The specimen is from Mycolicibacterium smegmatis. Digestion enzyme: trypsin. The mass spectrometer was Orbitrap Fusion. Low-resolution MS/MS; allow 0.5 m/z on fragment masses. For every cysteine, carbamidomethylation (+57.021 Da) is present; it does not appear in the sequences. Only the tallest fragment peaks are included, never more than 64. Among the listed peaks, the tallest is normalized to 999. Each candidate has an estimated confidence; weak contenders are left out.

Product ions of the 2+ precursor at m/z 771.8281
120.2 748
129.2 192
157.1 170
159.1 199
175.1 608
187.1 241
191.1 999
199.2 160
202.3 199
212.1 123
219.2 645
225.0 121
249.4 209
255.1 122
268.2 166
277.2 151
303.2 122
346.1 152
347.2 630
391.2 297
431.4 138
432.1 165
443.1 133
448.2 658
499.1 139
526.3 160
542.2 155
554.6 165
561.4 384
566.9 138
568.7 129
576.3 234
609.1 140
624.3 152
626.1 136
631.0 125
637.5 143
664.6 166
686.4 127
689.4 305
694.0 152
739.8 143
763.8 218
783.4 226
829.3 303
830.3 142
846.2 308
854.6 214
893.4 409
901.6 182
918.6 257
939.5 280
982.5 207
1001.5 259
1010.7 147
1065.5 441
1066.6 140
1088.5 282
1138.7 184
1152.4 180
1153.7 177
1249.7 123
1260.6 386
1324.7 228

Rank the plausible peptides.
FAGDSGDGM(+15.99)QLTGDR [99%]

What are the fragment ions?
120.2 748 unassigned
129.2 192 unassigned
157.1 170 y1-H2O
159.1 199 unassigned
175.1 608 y1
187.1 241 unassigned
191.1 999 a2
199.2 160 unassigned
202.3 199 unassigned
212.1 123 unassigned
219.2 645 b2
225.0 121 unassigned
249.4 209 unassigned
255.1 122 unassigned
268.2 166 unassigned
277.2 151 unassigned
303.2 122 unassigned
346.1 152 unassigned
347.2 630 y3
391.2 297 b4
431.4 138 unassigned
432.1 165 unassigned
443.1 133 unassigned
448.2 658 y4
499.1 139 unassigned
526.3 160 unassigned
542.2 155 unassigned
554.6 165 unassigned
561.4 384 y5
566.9 138 unassigned
568.7 129 unassigned
576.3 234 unassigned
609.1 140 unassigned
624.3 152 unassigned
626.1 136 unassigned
631.0 125 unassigned
637.5 143 unassigned
664.6 166 unassigned
686.4 127 unassigned
689.4 305 y6
694.0 152 unassigned
739.8 143 unassigned
763.8 218 unassigned
783.4 226 unassigned
829.3 303 unassigned
830.3 142 unassigned
846.2 308 unassigned
854.6 214 unassigned
893.4 409 y8
901.6 182 unassigned
918.6 257 unassigned
939.5 280 unassigned
982.5 207 b10
1001.5 259 unassigned
1010.7 147 unassigned
1065.5 441 y10
1066.6 140 y10 isotope
1088.5 282 unassigned
1138.7 184 unassigned
1152.4 180 y11
1153.7 177 unassigned
1249.7 123 unassigned
1260.6 386 unassigned
1324.7 228 unassigned

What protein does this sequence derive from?
Pyruvate synthase (MSMEG_4646, A0R171), residues 23 to 37.

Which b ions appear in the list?
b2, b4 and b10.

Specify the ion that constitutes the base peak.
Assignment for m/z 191.1: a2, i.e. the first 2 residues (FA), charge 1+, minus CO.

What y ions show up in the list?
y1, y3, y4, y5, y6, y8, y10 and y11.